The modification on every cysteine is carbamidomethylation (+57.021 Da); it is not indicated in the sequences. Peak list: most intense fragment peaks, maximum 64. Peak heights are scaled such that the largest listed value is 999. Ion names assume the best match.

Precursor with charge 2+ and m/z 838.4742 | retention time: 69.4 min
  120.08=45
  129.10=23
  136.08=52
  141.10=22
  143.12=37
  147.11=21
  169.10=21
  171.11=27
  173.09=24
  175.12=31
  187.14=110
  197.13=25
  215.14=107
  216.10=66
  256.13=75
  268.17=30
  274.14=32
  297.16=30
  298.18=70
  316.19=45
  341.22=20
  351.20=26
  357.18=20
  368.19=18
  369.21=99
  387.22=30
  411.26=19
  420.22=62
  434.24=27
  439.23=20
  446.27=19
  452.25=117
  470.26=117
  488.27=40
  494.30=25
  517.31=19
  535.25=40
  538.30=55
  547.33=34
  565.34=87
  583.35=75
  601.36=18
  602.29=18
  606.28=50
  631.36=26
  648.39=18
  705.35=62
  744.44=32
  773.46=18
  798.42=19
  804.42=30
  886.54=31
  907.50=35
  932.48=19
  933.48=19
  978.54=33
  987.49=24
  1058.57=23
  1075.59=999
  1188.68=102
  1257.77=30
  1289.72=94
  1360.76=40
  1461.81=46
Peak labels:
175.12 → y1 +R
446.27 → y4 +LTG
517.31 → y5 +A
631.36 → y6 +N
744.44 → y7 +L
907.50 → y8 +Y
978.54 → y9 +A
1075.59 → y10 +P
538.30 → y10(2+)
1188.68 → y11 +L
1289.72 → y12 +T
1360.76 → y13 +A
1461.81 → y14 +T
215.14 → b2 +TL
316.19 → b3 +T
387.22 → b4 +A
488.27 → b5 +T
601.36 → b6 +L
1058.57 → y10-17
197.13 → b2-18
298.18 → b3-18
369.21 → b4-18
470.26 → b5-18
583.35 → b6-18
187.14 → a2
141.10 → PA-28 internal
169.10 → PA internal
173.09 → TA internal
256.13 → TAT-18 internal
274.14 → TAT internal
136.08 → immonium Y
Best candidate: TLTATLPAYLNALTGR
Certainty: very high, 99%
Mods: none
Share of listed intensity explained: 69%
Cleavages seen: 12 of 15
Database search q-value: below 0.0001
Protein match: Protein translocase subunit SecA (secA, Q7N156)
Protein positions: 109-124
Species: Photorhabdus laumondii
Measured neutral mass: 1674.934 Da
Order not shown by the fragments: T1-L2, L13-G15

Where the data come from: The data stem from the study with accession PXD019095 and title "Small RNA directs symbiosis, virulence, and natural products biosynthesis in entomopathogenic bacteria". Species: Photorhabdus laumondii. Protease for the digest: trypsin. The instrument in this experiment was Q Exactive.